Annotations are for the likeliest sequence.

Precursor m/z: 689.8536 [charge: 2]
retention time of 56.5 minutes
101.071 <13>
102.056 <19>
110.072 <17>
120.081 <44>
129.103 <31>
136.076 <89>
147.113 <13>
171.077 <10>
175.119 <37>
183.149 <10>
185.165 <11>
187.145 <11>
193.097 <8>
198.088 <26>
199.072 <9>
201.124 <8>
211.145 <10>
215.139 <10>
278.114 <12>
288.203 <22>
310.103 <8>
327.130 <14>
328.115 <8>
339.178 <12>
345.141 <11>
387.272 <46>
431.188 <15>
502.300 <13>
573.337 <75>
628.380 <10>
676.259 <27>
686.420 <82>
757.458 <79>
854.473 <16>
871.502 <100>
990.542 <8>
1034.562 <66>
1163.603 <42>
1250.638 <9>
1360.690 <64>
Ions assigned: y1 175.119, y2 288.203, y3 387.272, y4 502.300, y5 573.337, y6 686.420, y7 757.458, y8 871.502, y9 1034.562, y10 1163.603, y11 1250.638, b3 345.141, y8-NH3 854.473, b2-H2O 198.088, b2-NH3 199.072, b3-H2O 327.130, b3-NH3 328.115, b6-NH3 676.259, a1 101.071, int. YN 278.114, imm(E) 102.056, imm(Y) 136.076
Best candidate: QSEYNAIADVLR, 99%
Modified residues: none | Theoretical neutral mass: 1377.6888 Da | Bond coverage: 11 of 11 | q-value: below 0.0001 | Source protein: 4-hydroxy-3-methylbut-2-enyl diphosphate reductase (ispH, A0A0B7GXB0) | Observed mass: 1377.693 Da | Order not shown by the fragments: none

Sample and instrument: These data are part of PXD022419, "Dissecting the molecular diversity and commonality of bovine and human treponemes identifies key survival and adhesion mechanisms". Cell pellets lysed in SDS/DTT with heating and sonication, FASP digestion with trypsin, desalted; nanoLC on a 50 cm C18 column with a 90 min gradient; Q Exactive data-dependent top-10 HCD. Sample details: organism: Treponema phagedenis; material: cell pellet. Digestion: trypsin. Data were collected on Q Exactive.